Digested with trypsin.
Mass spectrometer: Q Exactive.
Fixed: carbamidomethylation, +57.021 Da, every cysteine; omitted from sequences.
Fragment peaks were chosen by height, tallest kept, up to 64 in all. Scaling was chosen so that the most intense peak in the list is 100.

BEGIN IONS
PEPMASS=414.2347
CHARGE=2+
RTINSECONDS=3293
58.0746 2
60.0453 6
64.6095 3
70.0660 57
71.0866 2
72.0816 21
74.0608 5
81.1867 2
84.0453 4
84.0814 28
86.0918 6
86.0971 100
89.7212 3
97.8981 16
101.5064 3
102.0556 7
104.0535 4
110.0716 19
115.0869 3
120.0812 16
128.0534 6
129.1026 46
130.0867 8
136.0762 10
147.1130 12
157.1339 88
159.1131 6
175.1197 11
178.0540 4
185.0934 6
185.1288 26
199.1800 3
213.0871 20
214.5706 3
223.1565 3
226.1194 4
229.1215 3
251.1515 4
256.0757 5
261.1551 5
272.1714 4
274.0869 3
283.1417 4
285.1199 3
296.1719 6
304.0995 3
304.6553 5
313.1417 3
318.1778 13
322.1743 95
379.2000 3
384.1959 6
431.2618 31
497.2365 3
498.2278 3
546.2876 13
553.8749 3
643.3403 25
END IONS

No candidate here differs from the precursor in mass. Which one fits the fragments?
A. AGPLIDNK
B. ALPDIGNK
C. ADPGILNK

(B)
The number of matched b and y ions is 3 for A, 8 for B and 2 for C.

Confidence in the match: 99%
Matched peaks:
Imm-P 70.0660
Imm-K-NH3 84.0814
Imm-L/I 86.0971
y1-H2O+ 129.1026
y1-NH3+ 130.0867
y1+ 147.1130
a2+ 157.1339
int(PD-CO) 185.0934
b2+ 185.1288
int(PD) 213.0871
y2+ 261.1551
y3+ 318.1778
y6++ 322.1743
b4-H2O+ 379.2000
y4+ 431.2618
int(PDIGN) 497.2365
y5+ 546.2876
y6+ 643.3403